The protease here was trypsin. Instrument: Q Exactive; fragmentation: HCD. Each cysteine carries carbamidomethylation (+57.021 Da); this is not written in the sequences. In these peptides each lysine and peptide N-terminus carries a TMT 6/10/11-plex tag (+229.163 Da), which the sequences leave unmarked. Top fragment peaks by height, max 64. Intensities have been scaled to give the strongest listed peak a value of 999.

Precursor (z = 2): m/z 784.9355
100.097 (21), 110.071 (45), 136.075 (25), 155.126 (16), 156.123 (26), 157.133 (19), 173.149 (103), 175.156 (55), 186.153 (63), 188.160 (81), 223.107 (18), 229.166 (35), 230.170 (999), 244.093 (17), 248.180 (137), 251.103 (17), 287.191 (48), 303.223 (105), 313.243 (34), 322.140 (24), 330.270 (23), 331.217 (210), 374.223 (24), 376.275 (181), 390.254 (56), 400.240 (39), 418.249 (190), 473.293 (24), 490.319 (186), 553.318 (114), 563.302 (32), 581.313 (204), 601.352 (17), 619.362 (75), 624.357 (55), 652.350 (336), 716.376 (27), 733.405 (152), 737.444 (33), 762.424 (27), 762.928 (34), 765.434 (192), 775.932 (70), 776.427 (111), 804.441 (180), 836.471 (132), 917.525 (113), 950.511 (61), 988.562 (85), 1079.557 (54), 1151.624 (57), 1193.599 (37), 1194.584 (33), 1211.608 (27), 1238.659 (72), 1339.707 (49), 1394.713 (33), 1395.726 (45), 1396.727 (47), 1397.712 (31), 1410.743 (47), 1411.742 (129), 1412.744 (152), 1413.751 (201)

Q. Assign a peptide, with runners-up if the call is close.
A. TSYALANENK (confidence 0.99)

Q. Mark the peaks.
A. 136.075 = immonium Y, 223.107 = internal-SY-CO, 230.170 = whole tag, 244.093 = internal-NE, 251.103 = internal-SY, 303.223 = a1, 322.140 = internal-SYA, 331.217 = b1, 376.275 = y1, 390.254 = a2, 400.240 = b2-H2O, 418.249 = b2, 473.293 = y2-NH3, 490.319 = y2, 553.318 = a3, 563.302 = b3-H2O, 581.313 = b3, 601.352 = y3-H2O, 619.362 = y3, 624.357 = a4, 652.350 = b4, 716.376 = y4-NH3, 733.405 = y4, 737.444 = a5, 765.434 = b5, 775.932 = prec-H2O 2+, 776.427 = prec-NH3 2+, 804.441 = y5, 836.471 = b6, 917.525 = y6, 950.511 = b7, 988.562 = y7, 1079.557 = b8, 1151.624 = y8, 1193.599 = b9, 1238.659 = y9

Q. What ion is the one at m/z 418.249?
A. Ion b2 is the peak at m/z 418.249: the first 2 residues (TS), charge 1+.